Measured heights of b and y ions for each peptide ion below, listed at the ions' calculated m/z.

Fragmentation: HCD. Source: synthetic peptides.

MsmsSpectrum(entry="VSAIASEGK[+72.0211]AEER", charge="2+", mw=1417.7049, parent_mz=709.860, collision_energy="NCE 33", peakList={1048.491: (100, "y9"), 977.453: (75, "y8"), 761.379: (35, "y6"), 258.145: (22, "b3"), 890.421: (18, "y7"), 175.119: (18, "y1"), 1161.575: (17, "y10"), 1232.612: (10, "y11"), 504.241: (9, "y4"), 304.162: (9, "y2"), 187.108: (6, "b2"), 1319.644: (6, "y12"), 704.357: (5, "y5"), 371.229: (5, "b4"), 433.204: (4, "y3"), 442.266: (2, "b5"), 489.230: (1, "y8^2"), 524.749: (1, "y9^2"), 581.291: (1, "y10^2"), 658.341: (1, "b7"), 445.714: (1, "y7^2"), 529.298: (1, "b6"), 381.193: (1, "y6^2")})

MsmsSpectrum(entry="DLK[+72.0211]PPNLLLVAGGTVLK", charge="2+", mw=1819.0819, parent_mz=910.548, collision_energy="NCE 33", peakList={696.435: (100, "y14^2"), 1391.862: (77, "y14"), 429.234: (43, "b3"), 857.545: (18, "y9"), 645.393: (17, "y7"), 744.461: (16, "y8"), 1294.809: (16, "y13"), 260.197: (12, "y2"), 229.118: (11, "b2"), 970.630: (10, "y10"), 574.356: (9, "y6"), 147.113: (9, "y1"), 1083.714: (6, "y11"), 1197.757: (5, "y12"), 1246.741: (5, "b11"), 359.265: (4, "y3"), 647.908: (3, "y13^2"), 517.334: (2, "y5"), 526.287: (2, "b4"), 460.313: (1, "y4"), 796.493: (1, "y15^2"), 850.467: (1, "b7")})

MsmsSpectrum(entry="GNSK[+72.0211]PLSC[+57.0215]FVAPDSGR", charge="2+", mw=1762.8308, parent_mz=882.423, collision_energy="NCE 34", peakList={602.289: (100, "y6"), 531.252: (98, "y5"), 319.172: (92, "y3"), 175.119: (75, "y1"), 848.426: (37, "y8"), 172.072: (31, "b2"), 701.358: (21, "y7"), 1305.626: (20, "y12"), 259.104: (15, "b3"), 232.140: (8, "y2"), 459.220: (8, "b4"), 434.199: (5, "y4")})

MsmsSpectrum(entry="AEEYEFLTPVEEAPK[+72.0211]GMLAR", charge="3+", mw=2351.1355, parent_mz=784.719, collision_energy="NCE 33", peakList={844.471: (100, "y7"), 175.119: (53, "y1"), 1179.557: (41, "b10"), 422.739: (35, "y7^2"), 201.087: (23, "b2"), 547.302: (21, "y5"), 915.508: (21, "y8"), 1173.593: (20, "y10"), 1044.551: (13, "y9"), 1369.714: (13, "y12"), 747.418: (13, "y6"), 330.130: (12, "b3"), 685.361: (8, "y12^2"), 1272.662: (7, "y11"), 622.235: (6, "b5"), 735.885: (6, "y13^2"), 359.240: (5, "y3"), 882.388: (5, "b7"), 769.304: (5, "b6"), 458.258: (4, "y8^2"), 493.193: (4, "b4"), 983.436: (4, "b8")})

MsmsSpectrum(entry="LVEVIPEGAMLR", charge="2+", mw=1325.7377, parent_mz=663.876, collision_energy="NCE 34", peakList={773.397: (100, "y7"), 342.202: (47, "b3"), 213.160: (33, "b2"), 1114.593: (23, "y10"), 886.482: (22, "y8"), 175.119: (18, "y1"), 441.271: (17, "b4"), 985.550: (14, "y9"), 547.302: (13, "y5"), 387.202: (9, "y7^2"), 288.203: (3, "y2"), 676.345: (2, "y6")})

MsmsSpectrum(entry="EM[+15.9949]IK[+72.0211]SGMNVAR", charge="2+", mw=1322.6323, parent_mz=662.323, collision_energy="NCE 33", peakList={734.361: (100, "y7"), 934.477: (57, "y8"), 175.119: (42, "y1"), 1047.562: (39, "y9"), 647.329: (34, "y6"), 277.085: (24, "b2"), 246.156: (15, "y2"), 390.169: (10, "b3"), 345.224: (10, "y3"), 459.267: (8, "y4"), 524.284: (5, "y9^2"), 590.308: (5, "y5")})

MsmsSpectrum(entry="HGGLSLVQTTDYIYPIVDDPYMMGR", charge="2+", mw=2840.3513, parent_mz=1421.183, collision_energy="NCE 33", peakList={754.337: (100, "y6"), 1293.597: (13, "y11"), 869.364: (11, "y7"), 565.309: (10, "b6"), 664.378: (9, "b7"), 195.088: (9, "b2"), 365.193: (9, "b4"), 452.225: (8, "b5"), 252.109: (8, "b3"), 1456.660: (6, "y12"), 792.436: (5, "b8"), 1272.622: (4, "b12"), 1109.559: (4, "b11"), 175.119: (4, "y1"), 1732.807: (4, "y14"), 1385.706: (4, "b13"), 984.391: (3, "y8"), 232.140: (2, "y2"), 1548.769: (2, "b14"), 494.221: (2, "y4"), 1569.744: (2, "y13"), 1847.834: (1, "y15"), 893.484: (1, "b9"), 363.181: (1, "y3"), 1083.460: (1, "y9"), 1196.544: (1, "y10")})

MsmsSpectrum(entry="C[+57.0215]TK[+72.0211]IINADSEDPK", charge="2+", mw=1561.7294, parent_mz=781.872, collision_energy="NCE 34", peakList={244.166: (100, "y2"), 988.458: (65, "y9"), 875.374: (42, "y8"), 1101.542: (38, "y10"), 575.267: (22, "y5"), 761.331: (16, "y7"), 1301.658: (13, "y11"), 147.113: (11, "y1"), 690.294: (10, "y6"), 359.193: (8, "y3"), 488.235: (3, "y4"), 1402.706: (2, "y12"), 651.333: (1, "y11^2")})

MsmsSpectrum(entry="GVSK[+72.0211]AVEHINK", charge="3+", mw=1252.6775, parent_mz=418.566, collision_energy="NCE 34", peakList={810.447: (100, "y7"), 147.113: (72, "y1"), 261.156: (58, "y2"), 157.097: (47, "b2"), 511.299: (46, "y4"), 739.410: (41, "y6"), 640.341: (40, "y5"), 374.240: (33, "y3"), 244.129: (17, "b3"), 405.727: (10, "y7^2"), 505.785: (9, "y8^2"), 549.301: (6, "y9^2"), 370.208: (5, "y6^2"), 497.272: (4, "b9^2"), 256.153: (4, "y4^2"), 320.674: (3, "y5^2"), 258.145: (1, "b5^2")})

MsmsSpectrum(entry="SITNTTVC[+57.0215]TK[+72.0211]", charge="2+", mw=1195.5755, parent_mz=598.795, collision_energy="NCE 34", peakList={717.378: (100, "b7"), 340.668: (48, "y5^2"), 302.171: (45, "b3"), 416.214: (42, "b4"), 448.213: (40, "y7^2"), 201.123: (37, "b2"), 219.134: (26, "y1")})

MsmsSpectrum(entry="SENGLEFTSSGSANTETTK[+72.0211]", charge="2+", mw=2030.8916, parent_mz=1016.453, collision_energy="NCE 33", peakList={1154.517: (100, "y11"), 1255.565: (82, "y12"), 1067.485: (78, "y10"), 1402.633: (77, "y13"), 1531.676: (62, "y14"), 388.146: (57, "b4"), 980.453: (53, "y9"), 217.082: (49, "b2"), 765.362: (33, "y6"), 836.400: (33, "y7"), 550.272: (29, "y4"), 651.320: (25, "y5")})

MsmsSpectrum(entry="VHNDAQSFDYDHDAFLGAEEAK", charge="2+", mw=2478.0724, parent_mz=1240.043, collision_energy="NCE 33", peakList={237.135: (100, "b2"), 717.378: (50, "y7"), 466.204: (50, "b4"), 218.150: (41, "y2"), 604.294: (34, "y6"), 547.272: (33, "y5"), 351.178: (33, "b3"), 1187.569: (33, "y11")})

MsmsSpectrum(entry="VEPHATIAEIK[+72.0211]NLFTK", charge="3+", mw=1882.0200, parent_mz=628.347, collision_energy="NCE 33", peakList={822.472: (100, "y6"), 622.356: (74, "y5"), 948.479: (63, "b9"), 819.436: (44, "b8"), 395.229: (40, "y3"), 248.160: (39, "y2"), 935.556: (36, "y7"), 229.118: (31, "b2"), 748.399: (31, "b7"), 635.315: (29, "b6"), 147.113: (29, "y1"), 1064.599: (20, "y8"), 1061.563: (20, "b10"), 534.267: (16, "b5"), 508.313: (15, "y4"), 463.230: (11, "b4"), 468.282: (11, "y7^2"), 1420.805: (7, "y12"), 1135.636: (7, "y9")})